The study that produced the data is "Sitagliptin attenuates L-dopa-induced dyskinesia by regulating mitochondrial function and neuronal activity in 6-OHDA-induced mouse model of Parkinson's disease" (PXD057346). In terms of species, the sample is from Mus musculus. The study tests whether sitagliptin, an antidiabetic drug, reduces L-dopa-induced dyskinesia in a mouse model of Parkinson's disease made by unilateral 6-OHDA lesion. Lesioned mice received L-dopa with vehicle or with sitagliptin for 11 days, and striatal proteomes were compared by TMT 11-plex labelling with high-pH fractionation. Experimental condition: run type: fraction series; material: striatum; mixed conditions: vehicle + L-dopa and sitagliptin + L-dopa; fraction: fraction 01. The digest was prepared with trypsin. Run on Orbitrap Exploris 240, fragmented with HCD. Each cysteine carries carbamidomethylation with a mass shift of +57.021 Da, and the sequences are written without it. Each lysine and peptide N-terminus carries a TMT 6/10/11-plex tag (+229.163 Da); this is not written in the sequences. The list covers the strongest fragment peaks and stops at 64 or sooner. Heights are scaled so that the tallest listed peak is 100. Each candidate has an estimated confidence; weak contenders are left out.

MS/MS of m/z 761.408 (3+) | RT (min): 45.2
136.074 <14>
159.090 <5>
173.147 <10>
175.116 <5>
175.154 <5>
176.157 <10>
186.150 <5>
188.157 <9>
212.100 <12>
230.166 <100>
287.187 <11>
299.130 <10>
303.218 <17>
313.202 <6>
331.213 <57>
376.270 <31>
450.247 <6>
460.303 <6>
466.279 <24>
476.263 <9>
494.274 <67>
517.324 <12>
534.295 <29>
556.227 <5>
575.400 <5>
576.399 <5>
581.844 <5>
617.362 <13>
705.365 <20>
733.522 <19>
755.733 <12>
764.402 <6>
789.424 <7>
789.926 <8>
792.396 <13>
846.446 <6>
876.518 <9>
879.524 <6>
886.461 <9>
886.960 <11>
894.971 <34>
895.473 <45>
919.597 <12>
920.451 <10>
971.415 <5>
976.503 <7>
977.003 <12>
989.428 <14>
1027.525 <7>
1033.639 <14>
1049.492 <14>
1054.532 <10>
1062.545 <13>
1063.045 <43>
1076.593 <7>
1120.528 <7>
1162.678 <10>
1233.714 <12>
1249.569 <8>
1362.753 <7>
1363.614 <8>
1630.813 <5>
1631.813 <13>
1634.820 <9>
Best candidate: TYPNSQEAENWKK (near certain)
PTMs: only the fixed ones
Calculated monoisotopic mass: 2281.2311 Da
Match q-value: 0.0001
Protein: Microtubule-actin cross-linking factor 1, isoforms 1/2/3/4 (Macf1, Q9QXZ0)
Location: 4499-4511
Species: Mus musculus
Observed mass: 2281.202 Da
Labelled peaks: {"whole tag": 230.17, "b_2": 494.27, "b_1": 331.21, "y_11^2+ isotope": 895.47, "y_11^2+": 894.97, "y_1": 376.27, "a_2": 466.28, "b_4": 705.37, "y_2": 733.52, "a_1": 303.22, "b_7": 1049.49, "imm(Y)": 136.07, "y_4": 1033.64, "y_6^2+": 617.36, "b_5": 792.40, "y_3": 919.60, "y_4^2+": 517.32, "y_12^2+ isotope": 977.00, "int PN": 212.10, "parent-NH3^3+": 755.73, "y_6": 1233.71, "y_11-NH3^2+ isotope": 886.96, "b_6": 920.45, "y_5": 1162.68, "int PNS": 299.13, "b_2-H2O": 476.26, "y_11-NH3^2+": 886.46, "b_9": 1249.57, "y_9^2+ isotope": 789.93, "b_10": 1363.61, "y_12^2+": 976.50, "y_9^2+": 789.42, "y_7": 1362.75, "b_8": 1120.53, "y_3^2+": 460.30, "y_10^2+": 846.45, "a_5": 764.40, "imm(W)": 159.09, "int PNSQE": 556.23, "y_5^2+": 581.84}